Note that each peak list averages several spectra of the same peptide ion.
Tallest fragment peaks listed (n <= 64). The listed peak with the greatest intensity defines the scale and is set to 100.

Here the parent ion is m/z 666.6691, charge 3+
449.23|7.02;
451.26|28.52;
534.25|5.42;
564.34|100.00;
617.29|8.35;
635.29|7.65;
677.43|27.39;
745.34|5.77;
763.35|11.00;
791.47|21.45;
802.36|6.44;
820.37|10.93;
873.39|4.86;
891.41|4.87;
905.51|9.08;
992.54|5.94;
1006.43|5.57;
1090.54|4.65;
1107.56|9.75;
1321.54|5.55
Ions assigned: 451.26 y3 +YLR | 564.34 y4 +L | 677.43 y5 +I | 791.47 y6 +N | 905.51 y7 +N | 992.54 y8 +S | 1107.56 y9 +D | 534.25 b5 | 635.29 b6 +T | 763.35 b7 +Q | 820.37 b8 +G | 891.41 b9 +A | 1006.43 b10 +D | 1321.54 b13 +SNN | 1090.54 y9-NH3 | 617.29 b6-H2O | 745.34 b7-H2O | 802.36 b8-H2O | 873.39 b9-H2O
Best candidate: LTDFGTQGADSNNILYLR (high)
Modified residues: none | Molecular formula: C87H136N24O30 | Matched intensity: 98% | Bonds covered: 11 of 17 | Order not shown by the fragments: L1-G5, Y16-R18

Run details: The biological source of the sample is Zea mays. Acquired with CID fragmentation.